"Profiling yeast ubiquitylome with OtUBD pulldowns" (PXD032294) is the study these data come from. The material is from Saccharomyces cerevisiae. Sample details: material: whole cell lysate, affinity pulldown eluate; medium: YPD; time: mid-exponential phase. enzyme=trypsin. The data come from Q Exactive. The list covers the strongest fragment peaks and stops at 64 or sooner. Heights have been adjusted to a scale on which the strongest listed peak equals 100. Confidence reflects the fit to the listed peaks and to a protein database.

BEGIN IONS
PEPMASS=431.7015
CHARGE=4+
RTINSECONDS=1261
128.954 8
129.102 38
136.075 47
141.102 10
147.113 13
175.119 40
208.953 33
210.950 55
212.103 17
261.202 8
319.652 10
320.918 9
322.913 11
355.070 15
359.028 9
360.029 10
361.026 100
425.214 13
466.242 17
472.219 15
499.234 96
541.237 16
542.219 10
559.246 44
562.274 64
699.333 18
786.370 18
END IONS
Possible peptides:
1. NKNDSPAPNSHHSYR (0.99)
Elemental formula: C71H106N26O25 | Calculated monoisotopic mass: 1722.7822 Da | Precursor mass error: -3.1 ppm | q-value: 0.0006 | Source protein: Serine/threonine-protein kinase AKL1 (AKL1, P38080) | Neutral mass: 1722.777 Da | Stretches of unproven order: N1-D4, P6-A7, P8-N9, S13-Y14
Peak labels: 136.075 -> Imm-Y; 175.119 -> y1; 212.103 -> PN internal; 319.652 -> b6-H2O++; 425.214 -> y3; 472.219 -> b4; 499.234 -> y8++; 541.237 -> b5-H2O; 542.219 -> b5-NH3; 559.246 -> b5; 562.274 -> y4; 699.333 -> y5; 786.370 -> y6